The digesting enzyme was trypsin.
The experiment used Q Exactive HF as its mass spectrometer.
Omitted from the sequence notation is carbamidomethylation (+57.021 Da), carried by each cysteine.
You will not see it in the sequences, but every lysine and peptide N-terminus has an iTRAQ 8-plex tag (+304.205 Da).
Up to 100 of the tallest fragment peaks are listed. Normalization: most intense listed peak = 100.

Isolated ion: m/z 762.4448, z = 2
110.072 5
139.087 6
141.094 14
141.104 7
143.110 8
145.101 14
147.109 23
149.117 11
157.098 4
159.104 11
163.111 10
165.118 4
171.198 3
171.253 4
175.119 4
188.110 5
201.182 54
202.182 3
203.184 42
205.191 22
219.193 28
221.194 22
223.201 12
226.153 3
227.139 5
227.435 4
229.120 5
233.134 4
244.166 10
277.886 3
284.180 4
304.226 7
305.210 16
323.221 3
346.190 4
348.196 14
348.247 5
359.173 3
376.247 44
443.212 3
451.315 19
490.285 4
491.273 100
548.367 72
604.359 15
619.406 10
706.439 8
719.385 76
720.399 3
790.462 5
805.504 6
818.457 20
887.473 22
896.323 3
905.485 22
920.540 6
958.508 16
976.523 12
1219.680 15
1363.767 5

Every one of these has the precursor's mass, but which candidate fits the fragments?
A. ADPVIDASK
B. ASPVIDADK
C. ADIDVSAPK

C

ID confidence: 0.99
Fragment assignments: whole tag at 305.21 | b1 at 376.25 | internal DIDV at 443.21 | y1 at 451.32 | b2 at 491.27 | y2 at 548.37 | b3 at 604.36 | y3 at 619.41 | y4 at 706.44 | b4 at 719.39 | a5 at 790.46 | y5 at 805.50 | b5 at 818.46 | b6-H2O at 887.47 | b6 at 905.49 | y6 at 920.54 | b7-H2O at 958.51 | b7 at 976.52